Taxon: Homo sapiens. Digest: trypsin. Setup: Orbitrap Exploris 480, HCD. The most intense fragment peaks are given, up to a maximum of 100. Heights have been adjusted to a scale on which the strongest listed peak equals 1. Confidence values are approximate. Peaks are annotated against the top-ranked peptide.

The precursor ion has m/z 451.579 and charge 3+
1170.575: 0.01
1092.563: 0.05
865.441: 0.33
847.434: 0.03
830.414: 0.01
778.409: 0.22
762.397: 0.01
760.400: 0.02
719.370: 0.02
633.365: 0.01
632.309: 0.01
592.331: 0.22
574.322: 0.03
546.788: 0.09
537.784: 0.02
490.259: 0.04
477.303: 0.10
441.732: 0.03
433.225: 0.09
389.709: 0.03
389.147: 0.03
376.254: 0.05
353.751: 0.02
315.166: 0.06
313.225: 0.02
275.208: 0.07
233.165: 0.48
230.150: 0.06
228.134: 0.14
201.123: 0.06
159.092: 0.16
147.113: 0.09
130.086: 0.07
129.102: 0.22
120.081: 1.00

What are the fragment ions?
120.08 F immonium
129.10 y_1-H2O
130.09 y_1-NH3
147.11 y_1
159.09 W immonium
201.12 internal LS
228.13 internal IGG
230.15 y_4-H2O^2
233.17 a_2
275.21 y_2
315.17 internal GGLS
376.25 y_3
389.15 internal SWD
389.71 y_6^2
433.23 y_7^2
477.30 y_4
537.78 y_10-H2O^2
546.79 y_10^2
574.32 y_5-H2O
592.33 y_5
760.40 y_6-H2O
778.41 y_6
847.43 y_7-H2O
865.44 y_7
1092.56 y_10

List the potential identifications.
#1 FIGGLSWDTTKK - 0.99

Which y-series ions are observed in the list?
y1, y2, y3, y4, y5, y6, y7 and y10.